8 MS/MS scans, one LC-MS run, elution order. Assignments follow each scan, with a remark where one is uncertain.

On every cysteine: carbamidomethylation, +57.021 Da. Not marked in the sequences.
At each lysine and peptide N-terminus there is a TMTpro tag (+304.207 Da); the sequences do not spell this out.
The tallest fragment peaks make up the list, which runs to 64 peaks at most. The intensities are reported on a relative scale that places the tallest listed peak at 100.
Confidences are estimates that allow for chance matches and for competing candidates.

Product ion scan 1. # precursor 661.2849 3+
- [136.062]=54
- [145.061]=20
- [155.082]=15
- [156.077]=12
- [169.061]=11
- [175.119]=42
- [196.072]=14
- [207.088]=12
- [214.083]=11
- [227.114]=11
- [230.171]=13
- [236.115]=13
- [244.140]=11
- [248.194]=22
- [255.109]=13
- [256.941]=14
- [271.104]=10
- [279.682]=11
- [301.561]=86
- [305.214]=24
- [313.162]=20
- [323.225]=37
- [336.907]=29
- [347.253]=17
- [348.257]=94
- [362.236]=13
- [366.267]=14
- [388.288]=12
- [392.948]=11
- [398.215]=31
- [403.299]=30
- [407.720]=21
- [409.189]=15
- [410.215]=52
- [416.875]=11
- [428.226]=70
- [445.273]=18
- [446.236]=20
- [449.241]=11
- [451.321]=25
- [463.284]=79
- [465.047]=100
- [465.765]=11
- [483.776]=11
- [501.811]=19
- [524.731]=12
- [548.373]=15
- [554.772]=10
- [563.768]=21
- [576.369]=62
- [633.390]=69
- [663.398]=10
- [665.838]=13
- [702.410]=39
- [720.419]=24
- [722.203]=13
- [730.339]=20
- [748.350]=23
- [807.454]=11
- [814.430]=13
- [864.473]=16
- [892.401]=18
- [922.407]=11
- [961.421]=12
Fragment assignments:
y1 175.119
b1 362.236
b2 463.284
b3 576.369
b4 633.390
b5 720.419
b6 807.454
b7 864.473
y2-H3PO4 244.140
y4-H3PO4 428.226
b2-H2O 445.273
b5-H2O 702.410
a3 548.373
tag ion 305.214
Candidates, best first:
- GTLGSSGSSGGS(+79.97)HPSS(+79.97)R (40%)
- GTLGSSGSS(+79.97)GGS(+79.97)HPSSR (15%)
- GTLGSSGSSGGS(+79.97)HPS(+79.97)SR (10%)
- GTLGSSGS(+79.97)SGGS(+79.97)HPSSR (10%)
- anything else (25%)
The doubt is over which residue is modified.
Measured neutral mass: 1980.833 Da

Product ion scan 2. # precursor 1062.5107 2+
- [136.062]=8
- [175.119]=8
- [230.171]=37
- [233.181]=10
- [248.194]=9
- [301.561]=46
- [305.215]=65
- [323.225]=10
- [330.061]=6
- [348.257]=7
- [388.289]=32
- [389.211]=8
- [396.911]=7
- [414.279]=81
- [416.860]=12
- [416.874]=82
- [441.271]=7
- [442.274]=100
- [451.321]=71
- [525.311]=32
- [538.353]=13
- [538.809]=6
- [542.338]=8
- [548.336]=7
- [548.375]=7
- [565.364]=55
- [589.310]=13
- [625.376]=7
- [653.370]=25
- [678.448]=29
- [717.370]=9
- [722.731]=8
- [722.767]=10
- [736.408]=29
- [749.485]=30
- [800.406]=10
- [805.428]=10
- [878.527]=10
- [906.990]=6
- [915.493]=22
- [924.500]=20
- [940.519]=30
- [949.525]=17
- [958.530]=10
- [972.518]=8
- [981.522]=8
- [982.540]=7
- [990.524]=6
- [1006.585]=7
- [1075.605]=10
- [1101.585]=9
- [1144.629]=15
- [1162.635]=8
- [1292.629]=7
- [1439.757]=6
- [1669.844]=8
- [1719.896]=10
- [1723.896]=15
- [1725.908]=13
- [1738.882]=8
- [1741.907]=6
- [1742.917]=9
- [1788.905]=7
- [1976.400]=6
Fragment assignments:
y1 451.321
y2 565.364
y3 678.448
y4 749.485
y5 878.527
y6 1006.585
b1 442.274
b2 589.310
b3 717.370
y2-NH3 548.336
y7-H3PO4 1075.605
y8-H3PO4 1162.635
b2-CH4SO 525.311
b3-CH4SO 653.370
b4-CH4SO 800.406
a1 414.279
tag ion 305.215
Candidates, best first:
- HM(+15.99)QM(+15.99)SS(+79.97)QEALNK (85%)
- HM(+15.99)QM(+15.99)S(+79.97)SQEALNK (10%)
The doubt is over which residue is modified.
Backbone bonds with an ion: 9 of 11
Measured neutral mass: 2123.007 Da

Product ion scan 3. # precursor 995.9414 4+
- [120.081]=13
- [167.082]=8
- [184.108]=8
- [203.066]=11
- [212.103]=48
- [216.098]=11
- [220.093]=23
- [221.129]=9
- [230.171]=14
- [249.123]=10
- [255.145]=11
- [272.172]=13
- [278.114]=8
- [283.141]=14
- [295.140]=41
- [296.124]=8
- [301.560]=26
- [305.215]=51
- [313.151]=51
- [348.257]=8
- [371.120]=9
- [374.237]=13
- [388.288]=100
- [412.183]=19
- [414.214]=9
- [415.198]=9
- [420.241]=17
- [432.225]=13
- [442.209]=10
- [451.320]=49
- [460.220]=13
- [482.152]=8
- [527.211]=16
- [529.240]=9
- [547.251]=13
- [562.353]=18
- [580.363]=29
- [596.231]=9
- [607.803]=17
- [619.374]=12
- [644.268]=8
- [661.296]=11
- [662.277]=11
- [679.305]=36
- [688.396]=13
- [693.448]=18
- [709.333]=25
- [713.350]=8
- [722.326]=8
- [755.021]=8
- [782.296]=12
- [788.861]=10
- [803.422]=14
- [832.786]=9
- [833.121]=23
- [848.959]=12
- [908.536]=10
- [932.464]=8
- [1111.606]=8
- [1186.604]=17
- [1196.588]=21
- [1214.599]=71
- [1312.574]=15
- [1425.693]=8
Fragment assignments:
y1 451.320
y2 580.363
y3 693.448
y5 908.536
b1 420.241
b4 709.333
y2-H2O 562.353
tag ion 305.215
Candidates, best first:
- DSSDS(+79.97)GVRSNESS(+79.97)PNHSLHNEAADDSQLEK (15%)
- DSSDSGVRSNESS(+79.97)PNHS(+79.97)LHNEAADDSQLEK (10%)
- DSSDSGVRS(+79.97)NESS(+79.97)PNHSLHNEAADDSQLEK (5%)
- DSSDS(+79.97)GVRSNESSPNHS(+79.97)LHNEAADDSQLEK (5%)
- anything else (65%)
The doubt is over which residue is modified.
Measured neutral mass: 3979.736 Da

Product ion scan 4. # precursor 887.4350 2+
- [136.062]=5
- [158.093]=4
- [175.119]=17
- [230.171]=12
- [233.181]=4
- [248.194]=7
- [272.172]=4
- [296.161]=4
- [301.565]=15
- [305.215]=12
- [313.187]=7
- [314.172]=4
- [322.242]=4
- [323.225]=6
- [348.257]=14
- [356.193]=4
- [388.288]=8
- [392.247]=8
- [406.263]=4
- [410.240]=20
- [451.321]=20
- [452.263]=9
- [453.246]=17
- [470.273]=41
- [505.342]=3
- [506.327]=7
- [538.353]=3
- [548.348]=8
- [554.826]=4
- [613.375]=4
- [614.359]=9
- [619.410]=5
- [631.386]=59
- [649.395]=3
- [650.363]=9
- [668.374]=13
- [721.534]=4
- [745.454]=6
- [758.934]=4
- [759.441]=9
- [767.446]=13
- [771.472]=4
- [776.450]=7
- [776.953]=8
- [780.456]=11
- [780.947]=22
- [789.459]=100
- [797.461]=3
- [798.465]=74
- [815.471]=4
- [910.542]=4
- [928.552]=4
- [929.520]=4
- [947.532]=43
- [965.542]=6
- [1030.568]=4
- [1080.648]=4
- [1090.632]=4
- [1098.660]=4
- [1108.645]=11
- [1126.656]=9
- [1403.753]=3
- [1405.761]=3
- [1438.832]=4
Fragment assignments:
y1 175.119
y4 470.273
b1 392.247
b2 548.348
y1-NH3 158.093
y3-NH3 356.193
y4-H2O 452.263
y4-NH3 453.246
y6-H3PO4 650.363
y9-H3PO4 947.532
b3-H3PO4 631.386
b5-H3PO4 815.471
b6-H3PO4 928.552
internal PPT 296.161
tag ion 305.215
Candidates, best first:
- SRT(+79.97)PSLPT(+79.97)PPTR (80%)
- SRTPS(+79.97)LPT(+79.97)PPTR (15%)
The doubt is over which residue is modified.
Measured neutral mass: 1772.855 Da

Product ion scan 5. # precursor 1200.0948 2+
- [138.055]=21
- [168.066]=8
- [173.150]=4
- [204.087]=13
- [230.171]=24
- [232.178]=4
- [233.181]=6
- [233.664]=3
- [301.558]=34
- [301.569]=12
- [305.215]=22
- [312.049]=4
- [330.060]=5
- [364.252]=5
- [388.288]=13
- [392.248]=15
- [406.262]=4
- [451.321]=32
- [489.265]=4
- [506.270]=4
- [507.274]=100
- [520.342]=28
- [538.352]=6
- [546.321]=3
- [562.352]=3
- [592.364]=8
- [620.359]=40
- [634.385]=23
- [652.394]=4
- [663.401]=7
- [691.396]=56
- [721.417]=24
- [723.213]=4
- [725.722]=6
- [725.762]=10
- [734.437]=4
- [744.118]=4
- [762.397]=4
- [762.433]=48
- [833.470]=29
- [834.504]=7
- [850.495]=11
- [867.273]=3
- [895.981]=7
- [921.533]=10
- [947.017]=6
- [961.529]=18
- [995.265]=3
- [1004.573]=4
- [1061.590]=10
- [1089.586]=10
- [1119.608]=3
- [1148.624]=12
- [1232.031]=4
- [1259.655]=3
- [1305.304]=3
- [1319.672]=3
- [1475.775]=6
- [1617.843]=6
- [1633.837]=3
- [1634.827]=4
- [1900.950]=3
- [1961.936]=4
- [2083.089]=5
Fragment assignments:
y1 451.321
y2 538.352
y3 652.394
b1 392.248
b2 507.274
b3 620.359
b4 691.396
b5 762.433
b6 833.470
b7 961.529
b8 1089.586
y2-H2O 520.342
y3-H2O 634.385
y4-H3PO4 721.417
y5-H3PO4 834.504
y6-H3PO4 921.533
b2-H2O 489.265
a1 364.252
a3 592.364
a4 663.401
a5 734.437
a8 1061.590
tag ion 305.215
Candidates, best first:
- SDIAAAQQSGM(+15.99)SLS(+79.97)NSK (85%)
- SDIAAAQQSGM(+15.99)SLSNS(+79.97)K (15%)
The doubt is over which residue is modified.
Backbone bonds with an ion: 11 of 16
Measured neutral mass: 2398.175 Da

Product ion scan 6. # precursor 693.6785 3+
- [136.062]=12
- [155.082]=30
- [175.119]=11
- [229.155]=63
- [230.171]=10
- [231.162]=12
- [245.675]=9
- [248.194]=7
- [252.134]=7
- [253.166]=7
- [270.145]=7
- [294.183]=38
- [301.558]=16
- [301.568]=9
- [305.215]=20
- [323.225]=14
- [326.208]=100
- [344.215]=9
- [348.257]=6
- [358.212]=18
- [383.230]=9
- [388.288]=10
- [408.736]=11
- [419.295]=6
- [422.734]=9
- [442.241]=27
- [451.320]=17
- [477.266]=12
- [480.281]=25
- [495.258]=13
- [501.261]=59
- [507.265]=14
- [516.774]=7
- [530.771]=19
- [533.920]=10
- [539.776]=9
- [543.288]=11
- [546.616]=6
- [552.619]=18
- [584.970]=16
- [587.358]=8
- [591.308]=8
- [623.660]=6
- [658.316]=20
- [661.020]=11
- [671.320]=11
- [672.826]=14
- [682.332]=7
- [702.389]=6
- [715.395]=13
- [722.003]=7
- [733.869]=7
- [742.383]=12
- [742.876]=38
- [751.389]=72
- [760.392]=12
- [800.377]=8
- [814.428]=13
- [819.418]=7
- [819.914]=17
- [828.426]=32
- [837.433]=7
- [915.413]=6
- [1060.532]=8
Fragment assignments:
y2 229.155
y3 326.208
y4 383.230
y5 480.281
b1(2+) 231.162
b11(2+) 800.377
y10-H2O(2+) 516.774
b3-H3PO4 587.358
b3-H3PO4(2+) 294.183
b4-H3PO4(2+) 358.212
b5-H3PO4(2+) 422.734
b7-H3PO4 1060.532
b7-H3PO4(2+) 530.771
b11-H3PO4(2+) 751.389
b13-H3PO4(2+) 828.426
p-H3PO4(3+) 661.020
internal PG 155.082
internal PGP 252.134
internal LRGD 442.241
tag ion 305.215
Candidates, best first:
- RGS(+79.97)QESELRGDPGPPL (99%)
Backbone bonds with an ion: 5 of 15
Measured neutral mass: 2078.014 Da

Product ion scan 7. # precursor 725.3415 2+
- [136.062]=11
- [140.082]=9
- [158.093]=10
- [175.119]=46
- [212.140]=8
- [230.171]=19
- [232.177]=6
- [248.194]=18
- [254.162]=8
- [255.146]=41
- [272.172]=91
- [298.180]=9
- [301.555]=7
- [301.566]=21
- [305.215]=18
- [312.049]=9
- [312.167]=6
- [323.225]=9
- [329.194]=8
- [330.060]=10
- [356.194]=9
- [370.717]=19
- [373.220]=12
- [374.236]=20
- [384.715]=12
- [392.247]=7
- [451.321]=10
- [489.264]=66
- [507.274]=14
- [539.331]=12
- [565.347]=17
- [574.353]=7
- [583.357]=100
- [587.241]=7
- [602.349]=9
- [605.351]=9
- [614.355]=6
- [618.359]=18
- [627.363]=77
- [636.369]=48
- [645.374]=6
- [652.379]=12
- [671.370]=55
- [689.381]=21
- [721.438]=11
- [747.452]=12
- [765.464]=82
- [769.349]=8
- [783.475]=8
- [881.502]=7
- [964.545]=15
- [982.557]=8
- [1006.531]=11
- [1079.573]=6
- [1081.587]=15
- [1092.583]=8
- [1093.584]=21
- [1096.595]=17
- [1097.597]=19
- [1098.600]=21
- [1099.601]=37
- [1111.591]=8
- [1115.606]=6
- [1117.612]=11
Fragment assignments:
y1 175.119
y2 272.172
y3 373.220
y5 583.357
b2 587.241
y1-NH3 158.093
y2-H2O 254.162
y2-NH3 255.146
y3-NH3 356.194
y5-H2O 565.347
y6-H3PO4 652.379
y7-H3PO4 765.464
b2-H3PO4 489.264
b3-H3PO4 602.349
b4-H3PO4 769.349
tag ion 305.215
Candidates, best first:
- S(+79.97)DIS(+79.97)PLTPR (98%)
Backbone bonds with an ion: 5 of 8
Measured neutral mass: 1448.668 Da

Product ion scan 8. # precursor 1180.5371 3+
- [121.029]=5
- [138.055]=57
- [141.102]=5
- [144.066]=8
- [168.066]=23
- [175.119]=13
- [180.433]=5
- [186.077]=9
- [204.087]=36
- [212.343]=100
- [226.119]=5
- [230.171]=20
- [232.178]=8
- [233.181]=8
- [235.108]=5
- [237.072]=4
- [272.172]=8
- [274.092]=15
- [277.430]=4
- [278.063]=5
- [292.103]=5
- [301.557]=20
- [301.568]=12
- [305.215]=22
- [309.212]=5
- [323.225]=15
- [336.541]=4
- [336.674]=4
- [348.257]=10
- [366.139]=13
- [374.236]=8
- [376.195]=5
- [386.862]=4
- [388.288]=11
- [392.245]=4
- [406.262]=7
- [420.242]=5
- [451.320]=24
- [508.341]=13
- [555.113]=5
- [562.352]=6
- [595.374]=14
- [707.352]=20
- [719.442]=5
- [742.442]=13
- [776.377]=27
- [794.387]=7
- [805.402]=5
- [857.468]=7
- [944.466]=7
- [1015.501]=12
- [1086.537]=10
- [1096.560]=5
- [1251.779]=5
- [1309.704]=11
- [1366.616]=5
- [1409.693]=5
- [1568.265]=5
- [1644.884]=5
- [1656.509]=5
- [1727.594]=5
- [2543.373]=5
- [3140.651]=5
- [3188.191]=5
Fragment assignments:
y1 451.320
y2 508.341
y3 595.374
y4 742.442
y5 857.468
y9 1309.704
b1 406.262
b4 707.352
y7-NH3 1096.560
b5-H3PO4 776.377
b7-H3PO4 944.466
b8-H3PO4 1015.501
b9-H3PO4 1086.537
b11-H3PO4 1366.616
tag ion 305.215
Candidates, best first:
- TEGDS(+79.97)PAAALS(+79.97)PQM(+15.99)HQEPVQQDFSGK (99%)
Backbone bonds with an ion: 8 of 25
Measured neutral mass: 3538.589 Da

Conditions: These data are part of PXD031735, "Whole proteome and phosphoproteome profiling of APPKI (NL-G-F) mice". Taxon: Mus musculus. Brain proteome and phosphoproteome of APP knock-in (NL-G-F) mice were profiled with TMT labelling and compared with wild type controls to understand molecular changes in amyloid pathology. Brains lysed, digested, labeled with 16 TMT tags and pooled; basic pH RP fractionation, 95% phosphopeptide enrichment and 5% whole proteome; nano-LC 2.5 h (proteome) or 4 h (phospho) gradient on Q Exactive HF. Sample details: material: brain. The digesting enzyme was trypsin. Instrument: Q Exactive HF; fragmentation: HCD.